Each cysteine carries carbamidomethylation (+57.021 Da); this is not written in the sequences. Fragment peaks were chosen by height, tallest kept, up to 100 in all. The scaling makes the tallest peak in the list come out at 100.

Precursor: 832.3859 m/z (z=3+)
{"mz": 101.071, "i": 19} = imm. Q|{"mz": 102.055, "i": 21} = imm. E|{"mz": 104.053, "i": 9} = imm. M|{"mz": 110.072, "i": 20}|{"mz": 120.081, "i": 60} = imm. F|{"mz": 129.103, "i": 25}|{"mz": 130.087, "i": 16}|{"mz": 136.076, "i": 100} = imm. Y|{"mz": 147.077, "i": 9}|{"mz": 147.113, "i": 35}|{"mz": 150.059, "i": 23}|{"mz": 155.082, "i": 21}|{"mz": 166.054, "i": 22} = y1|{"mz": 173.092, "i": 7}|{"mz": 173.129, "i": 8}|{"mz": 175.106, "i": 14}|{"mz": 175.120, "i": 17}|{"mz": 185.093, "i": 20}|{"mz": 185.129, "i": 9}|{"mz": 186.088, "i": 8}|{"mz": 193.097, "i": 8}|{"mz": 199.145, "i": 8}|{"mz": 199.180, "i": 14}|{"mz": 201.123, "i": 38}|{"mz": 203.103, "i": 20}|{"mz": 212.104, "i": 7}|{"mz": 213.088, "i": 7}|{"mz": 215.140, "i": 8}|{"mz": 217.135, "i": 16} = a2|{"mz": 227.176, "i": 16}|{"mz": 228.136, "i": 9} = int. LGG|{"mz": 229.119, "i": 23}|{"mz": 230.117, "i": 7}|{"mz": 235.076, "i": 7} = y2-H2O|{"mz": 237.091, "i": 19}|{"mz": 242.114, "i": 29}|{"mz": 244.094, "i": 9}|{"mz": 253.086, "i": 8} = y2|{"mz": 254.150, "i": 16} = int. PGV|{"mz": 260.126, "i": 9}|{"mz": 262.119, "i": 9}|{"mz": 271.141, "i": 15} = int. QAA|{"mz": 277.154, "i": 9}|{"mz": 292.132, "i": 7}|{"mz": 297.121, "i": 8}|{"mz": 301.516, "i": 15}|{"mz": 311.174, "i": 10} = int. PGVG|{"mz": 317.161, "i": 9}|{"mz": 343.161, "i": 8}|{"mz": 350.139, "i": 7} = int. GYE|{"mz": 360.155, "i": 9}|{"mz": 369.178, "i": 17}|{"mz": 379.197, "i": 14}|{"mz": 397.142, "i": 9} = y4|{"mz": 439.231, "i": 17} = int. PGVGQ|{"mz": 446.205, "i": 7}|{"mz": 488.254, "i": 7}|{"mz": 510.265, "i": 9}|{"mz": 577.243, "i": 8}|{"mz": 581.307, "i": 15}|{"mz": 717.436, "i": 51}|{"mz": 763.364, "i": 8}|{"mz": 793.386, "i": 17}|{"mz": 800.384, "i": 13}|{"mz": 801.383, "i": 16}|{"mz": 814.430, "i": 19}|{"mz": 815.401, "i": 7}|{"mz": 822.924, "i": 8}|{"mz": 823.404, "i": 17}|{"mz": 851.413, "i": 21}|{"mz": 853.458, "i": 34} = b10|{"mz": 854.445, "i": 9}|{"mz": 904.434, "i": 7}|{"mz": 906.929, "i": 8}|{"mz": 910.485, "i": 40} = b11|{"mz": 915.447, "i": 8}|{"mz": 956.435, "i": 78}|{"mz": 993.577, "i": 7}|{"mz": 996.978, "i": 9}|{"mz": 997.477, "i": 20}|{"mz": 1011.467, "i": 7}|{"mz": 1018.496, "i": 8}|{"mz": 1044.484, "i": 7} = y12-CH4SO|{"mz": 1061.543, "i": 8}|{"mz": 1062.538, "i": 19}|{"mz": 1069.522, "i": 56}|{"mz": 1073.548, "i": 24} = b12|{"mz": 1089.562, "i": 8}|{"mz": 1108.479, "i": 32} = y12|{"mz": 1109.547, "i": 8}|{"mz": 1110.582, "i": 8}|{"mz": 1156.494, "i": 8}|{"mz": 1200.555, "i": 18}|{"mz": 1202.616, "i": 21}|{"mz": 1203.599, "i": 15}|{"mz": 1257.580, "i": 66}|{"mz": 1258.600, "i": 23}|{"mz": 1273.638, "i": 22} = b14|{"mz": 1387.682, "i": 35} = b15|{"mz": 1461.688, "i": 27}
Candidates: {"FPPLGGGGGIGYEANPGVGQAAMSGSM[Oxidation]": "75%", "FPPLGGGGGIGYEANPGVGQAAM[Oxidation]SGSM": "10%"}
The site of the modification is ambiguous.
Protein match: Splicing factor proline and glutamine rich (SFPQ, A0A1D5P8I3); Taxon: Gallus gallus

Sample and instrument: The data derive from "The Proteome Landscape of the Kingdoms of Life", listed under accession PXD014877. Sample details: organism: Gallus gallus; fraction: high-pH fraction 7. The protease here was trypsin. These are HCD spectra acquired on Q Exactive.